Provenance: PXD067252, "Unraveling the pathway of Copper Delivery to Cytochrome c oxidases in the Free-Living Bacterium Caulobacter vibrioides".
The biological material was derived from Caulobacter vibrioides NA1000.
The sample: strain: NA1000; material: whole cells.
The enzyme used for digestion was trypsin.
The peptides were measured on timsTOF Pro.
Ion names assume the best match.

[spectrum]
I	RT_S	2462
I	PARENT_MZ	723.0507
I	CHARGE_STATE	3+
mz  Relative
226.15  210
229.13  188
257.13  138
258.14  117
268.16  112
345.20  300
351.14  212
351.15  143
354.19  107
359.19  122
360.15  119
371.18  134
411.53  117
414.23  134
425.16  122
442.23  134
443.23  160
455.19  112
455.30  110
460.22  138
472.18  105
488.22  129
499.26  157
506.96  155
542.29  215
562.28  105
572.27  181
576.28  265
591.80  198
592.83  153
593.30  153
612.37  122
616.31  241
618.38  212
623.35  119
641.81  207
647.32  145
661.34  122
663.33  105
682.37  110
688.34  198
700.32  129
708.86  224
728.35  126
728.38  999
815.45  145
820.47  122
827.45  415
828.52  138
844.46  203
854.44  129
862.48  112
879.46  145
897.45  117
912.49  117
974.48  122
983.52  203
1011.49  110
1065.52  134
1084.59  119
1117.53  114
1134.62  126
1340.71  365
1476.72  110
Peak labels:
| m/z | ion |
|---|---|
| 371.18 | internal PC(+57.02)I |
| 414.23 | y(8)(2+) |
| 688.34 | b(7) |
| 728.38 | y(7) |
| 827.45 | y(8) |
| 983.52 | y(10) |
| 1084.59 | y(11) |
| 1340.71 | b(14) |
Top hit: MVELGASPANITGVVGPC(+57.02)IGPK (confidence 0.60)